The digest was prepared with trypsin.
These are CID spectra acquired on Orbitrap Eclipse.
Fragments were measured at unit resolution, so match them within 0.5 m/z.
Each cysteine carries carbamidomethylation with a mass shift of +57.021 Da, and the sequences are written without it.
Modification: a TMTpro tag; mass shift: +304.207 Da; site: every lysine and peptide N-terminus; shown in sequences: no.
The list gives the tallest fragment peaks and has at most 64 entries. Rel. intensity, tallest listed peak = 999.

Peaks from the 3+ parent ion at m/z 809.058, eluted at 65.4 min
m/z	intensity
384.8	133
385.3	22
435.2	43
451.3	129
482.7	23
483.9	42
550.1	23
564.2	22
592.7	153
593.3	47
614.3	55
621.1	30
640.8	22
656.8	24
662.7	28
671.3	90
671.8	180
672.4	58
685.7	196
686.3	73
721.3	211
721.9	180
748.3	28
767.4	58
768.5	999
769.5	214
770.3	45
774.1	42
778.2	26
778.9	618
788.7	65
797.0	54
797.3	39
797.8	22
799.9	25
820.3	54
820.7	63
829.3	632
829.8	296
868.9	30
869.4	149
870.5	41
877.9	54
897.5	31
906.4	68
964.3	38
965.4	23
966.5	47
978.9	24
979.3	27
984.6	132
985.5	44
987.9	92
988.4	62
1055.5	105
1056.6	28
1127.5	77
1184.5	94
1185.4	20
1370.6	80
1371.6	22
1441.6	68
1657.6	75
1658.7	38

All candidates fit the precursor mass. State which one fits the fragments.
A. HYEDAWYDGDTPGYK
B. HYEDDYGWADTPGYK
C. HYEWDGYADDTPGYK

Option B: HYEDDYGWADTPGYK. Tally of matched b and y ions: 17 for A, 27 for B and 17 for C.

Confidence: 0.99
Explained peaks:
y1 +K: 451.3
y2 +Y: 614.3
y3 +G: 671.3
y4 +P: 768.5
y4^2: 384.8
y5 +T: 869.4
y5^2: 435.2
y6 +D: 984.6
y7 +A: 1055.5
b5: 964.3
b5^2: 482.7
b6 +Y: 1127.5
b6^2: 564.2
b7 +G: 1184.5
b7^2: 592.7
b8 +W: 1370.6
b8^2: 685.7
b9 +A: 1441.6
b9^2: 721.3
b10^2 +D: 778.9
b11 +T: 1657.6
b11^2: 829.3
b12^2 +P: 877.9
b13^2 +G: 906.4
b14^2 +Y: 987.9
y6-H2O: 966.5
y9-H2O^2: 640.8
b11-H2O^2: 820.3
b12-H2O^2: 868.9
b14-H2O^2: 978.9
y4 isotope: 769.5
y5 isotope: 870.5
b5 isotope: 965.4
y6 isotope: 985.5
y7 isotope: 1056.6
b7 isotope: 1185.4
b8 isotope: 1371.6
b11 isotope: 1658.7